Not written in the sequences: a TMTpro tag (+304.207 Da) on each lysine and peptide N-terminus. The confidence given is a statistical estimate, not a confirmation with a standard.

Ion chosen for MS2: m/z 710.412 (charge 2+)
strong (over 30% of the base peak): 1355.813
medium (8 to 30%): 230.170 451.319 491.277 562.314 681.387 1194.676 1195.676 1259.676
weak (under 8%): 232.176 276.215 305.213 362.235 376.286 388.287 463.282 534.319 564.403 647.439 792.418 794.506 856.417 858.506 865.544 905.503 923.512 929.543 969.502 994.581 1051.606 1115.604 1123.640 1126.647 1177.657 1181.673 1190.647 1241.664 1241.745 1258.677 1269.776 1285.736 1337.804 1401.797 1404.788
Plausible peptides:
  GEAFM(+15.99)LK (near certain)
PTMs: oxidation on M5
Calculated mass: 1418.8089 Da
Share of listed intensity explained: 31%
Backbone bonds with an ion: 5 of 6
Order not fixed by the main ion series: F4-M5
Ions assigned:
- y1, 451.319
- b3, 562.314
- b2, 491.277
- y3-CH4SO, 647.439
- b5-CH4SO, 792.418
- y2, 564.403
- b6-CH4SO, 905.503
- intact tag, 305.213
- b5, 856.417
- y4-CH4SO, 794.506
- y5-CH4SO, 865.544
- b1, 362.235
- b6, 969.502
- a2, 463.282
- y4, 858.506
- a3, 534.319
- y5, 929.543
- y6-CH4SO, 994.581

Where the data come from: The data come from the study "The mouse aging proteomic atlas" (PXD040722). The analysed material came from Mus musculus. Recorded for this sample: strain: C57BL/6J; genotype: wild type; mixed in run: ages 6, 15, 24 and 30 months. Protease for the digest: trypsin. The data come from Orbitrap Fusion Lumos.